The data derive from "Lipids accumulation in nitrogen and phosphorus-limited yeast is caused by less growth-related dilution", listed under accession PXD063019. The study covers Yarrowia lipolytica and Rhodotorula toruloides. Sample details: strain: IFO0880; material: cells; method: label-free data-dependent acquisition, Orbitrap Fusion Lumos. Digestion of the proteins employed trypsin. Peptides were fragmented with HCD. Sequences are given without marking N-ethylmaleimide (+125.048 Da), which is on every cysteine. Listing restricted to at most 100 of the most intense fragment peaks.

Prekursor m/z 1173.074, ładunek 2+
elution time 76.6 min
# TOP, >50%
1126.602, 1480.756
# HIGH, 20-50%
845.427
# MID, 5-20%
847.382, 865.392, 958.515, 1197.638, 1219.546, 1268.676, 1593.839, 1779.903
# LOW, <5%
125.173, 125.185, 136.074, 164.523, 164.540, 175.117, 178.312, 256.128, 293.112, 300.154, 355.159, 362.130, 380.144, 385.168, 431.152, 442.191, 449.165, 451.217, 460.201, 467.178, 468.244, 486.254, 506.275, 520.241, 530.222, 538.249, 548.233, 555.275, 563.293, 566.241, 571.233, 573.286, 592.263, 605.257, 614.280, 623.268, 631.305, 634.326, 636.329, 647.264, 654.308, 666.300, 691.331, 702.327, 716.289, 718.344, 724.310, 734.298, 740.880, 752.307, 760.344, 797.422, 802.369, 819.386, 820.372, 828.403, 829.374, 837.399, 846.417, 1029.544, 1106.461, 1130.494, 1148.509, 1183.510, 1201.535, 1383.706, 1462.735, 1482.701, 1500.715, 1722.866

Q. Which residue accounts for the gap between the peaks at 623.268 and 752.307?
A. The residue mass of glutamate (E) is 129.043, which matches the gap of 129.039.

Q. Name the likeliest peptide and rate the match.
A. YESSVGELPDAAPALPNAGSMLR (very strong)

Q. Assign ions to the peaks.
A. 136.074 imm(Y), 175.117 y1, 293.112 b2, 300.154 internal GEL, 355.159 internal PDAA, 362.130 b3-18, 380.144 b3, 449.165 b4-18, 467.178 b4, 506.275 y4, 538.249 a5, 548.233 b5-18, 563.293 y5, 566.241 b5, 605.257 b6-18, 623.268 b6, 634.326 y6, 724.310 a7, 734.298 b7-18, 740.880 y15^2+, 752.307 b7, 797.422 y16^2+, 828.403 y8-17, 837.399 a8, 845.427 y8, 847.382 b8-18, 865.392 b8, 958.515 y9, 1029.544 y10, 1126.602 y11, 1130.494 b11-18, 1148.509 b11, 1197.638 y12, 1201.535 b12-18, 1219.546 b12, 1268.676 y13, 1383.706 y14, 1462.735 y15-18, 1480.756 y15, 1482.701 b15-18, 1500.715 b15, 1593.839 y16, 1722.866 y17, 1779.903 y18